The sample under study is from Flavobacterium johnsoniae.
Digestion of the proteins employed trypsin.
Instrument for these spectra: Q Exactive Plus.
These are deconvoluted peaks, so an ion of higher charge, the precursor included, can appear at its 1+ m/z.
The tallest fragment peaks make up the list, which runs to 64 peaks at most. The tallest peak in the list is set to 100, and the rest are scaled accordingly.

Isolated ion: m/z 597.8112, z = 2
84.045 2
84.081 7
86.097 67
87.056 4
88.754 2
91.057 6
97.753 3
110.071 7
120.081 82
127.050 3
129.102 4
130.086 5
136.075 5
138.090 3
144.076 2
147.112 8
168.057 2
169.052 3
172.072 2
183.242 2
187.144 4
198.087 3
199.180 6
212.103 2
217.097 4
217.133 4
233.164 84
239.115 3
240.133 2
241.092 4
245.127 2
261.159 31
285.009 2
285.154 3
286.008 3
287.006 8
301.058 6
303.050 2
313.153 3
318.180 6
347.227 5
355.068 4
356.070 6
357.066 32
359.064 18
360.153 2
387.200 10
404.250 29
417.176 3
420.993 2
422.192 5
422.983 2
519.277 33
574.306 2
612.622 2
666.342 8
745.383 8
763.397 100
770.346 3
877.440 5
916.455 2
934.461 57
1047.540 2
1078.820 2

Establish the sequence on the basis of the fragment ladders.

Precursor m/z 597.8112 at 2+ works out to 1193.608 Da neutral mass.

y ions: C-terminus first, starting mass water plus a proton (19.018):
y1 147.112: +128.094 = K
y3 347.227: +200.115 = perhaps L/I + S, or T + V (order unknown)
y4 404.250: +57.023 = G
y5 519.277: +115.027 = tentatively D
y6 666.342: +147.065 = F
y7 763.397: +97.055 = P
y8 877.440: +114.043 = N
y9 934.461: +57.021 = G
y10 1047.540: +113.079 = L/I
Spacing between the final y ion and MH+: 147.08 = F

We read the b series from the N-terminus, starting from a proton (1.007):
b2 261.159: +260.152 = perhaps F + L/I (order unknown)
b3 318.180: +57.021 = G

That gives FLGNPF[115.027 Da]G[200.115 Da]K; these steps do not settle the rest. Any L could be I.

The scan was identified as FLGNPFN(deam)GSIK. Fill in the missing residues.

115.027: N(deam), 115.027 by calculation
200.115: SI, 200.116 by calculation
The peptide's calculated mass is 1193.608 Da.

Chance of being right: 0.99
Matched peaks: 147.112 = y1+, 347.227 = y3+, 404.250 = y4+, 519.277 = y5+, 666.342 = y6+, 763.397 = y7+, 877.440 = y8+, 934.461 = y9+, 1047.540 = y10+, 261.159 = b2+, 318.180 = b3+, 129.102 = y1-H2O+, 130.086 = y1-NH3+, 745.383 = y7-H2O+, 916.455 = y9-H2O+, 233.164 = a2+, 144.076 = internal-GN-CO, 172.072 = internal-GN, 212.103 = internal-NP, 217.133 = internal-PF-CO, 245.127 = internal-PF, 285.154 = internal-LGN, 360.153 = internal-PFN(deam), 417.176 = internal-PFN(deam)G, 84.081 = imm(K-NH3), 86.097 = imm(L/I), 87.056 = imm(N), 120.081 = imm(F)